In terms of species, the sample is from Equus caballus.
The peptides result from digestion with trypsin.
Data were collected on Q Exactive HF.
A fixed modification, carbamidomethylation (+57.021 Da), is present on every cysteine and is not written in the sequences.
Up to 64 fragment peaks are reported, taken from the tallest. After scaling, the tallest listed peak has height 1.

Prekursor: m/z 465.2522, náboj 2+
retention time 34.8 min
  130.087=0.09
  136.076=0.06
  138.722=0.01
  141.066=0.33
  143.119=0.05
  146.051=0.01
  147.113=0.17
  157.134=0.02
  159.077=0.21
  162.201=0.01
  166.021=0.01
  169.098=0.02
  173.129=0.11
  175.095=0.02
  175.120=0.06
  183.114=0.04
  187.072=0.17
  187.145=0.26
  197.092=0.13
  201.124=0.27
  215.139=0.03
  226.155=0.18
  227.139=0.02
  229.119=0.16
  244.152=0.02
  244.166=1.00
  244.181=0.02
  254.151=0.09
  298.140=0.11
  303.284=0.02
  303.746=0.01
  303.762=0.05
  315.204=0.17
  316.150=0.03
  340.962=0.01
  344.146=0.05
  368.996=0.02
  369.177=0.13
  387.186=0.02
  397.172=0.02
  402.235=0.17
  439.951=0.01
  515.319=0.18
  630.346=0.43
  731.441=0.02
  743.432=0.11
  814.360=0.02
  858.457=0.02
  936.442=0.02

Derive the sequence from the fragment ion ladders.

The uncharged mass of the precursor at m/z 465.2522 (2+) is 928.490 Da.

y ladder, read from the C-terminal end, beginning with water plus a proton (19.018):
y1 147.113: +128.095 = K
y2 244.166: +97.053 = P
y3 315.204: +71.038 = A
y4 402.235: +87.031 = S
y5 515.319: +113.084 = L/I
y6 630.346: +115.027 = D
y7 743.432: +113.086 = L/I
y8 858.457: +115.025 = D
Taking the last y ion from MH+ leaves 71.04 = A

This spectrum was matched to ADIDLSAPK, which has a computed mass of 928.487 Da. The masses do not tell L from I, so that choice is not read from the ladders.

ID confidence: 0.98
Assignments: y1-NH3 at 130.087, y1 at 147.113, a2 at 159.077, int AP at 169.098, int LS-CO at 173.129, int LS-H2O at 183.114, b2 at 187.072, int LS at 201.124, y2-H2O at 226.155, y2-NH3 at 227.139, int DI at 229.119, y2 at 244.166, int DLS-H2O at 298.140, y3 at 315.204, int DLS at 316.150, int DID at 344.146, int DLSA at 387.186, b4-H2O at 397.172, y4 at 402.235, y5 at 515.319, y6 at 630.346, y7 at 743.432, y8 at 858.457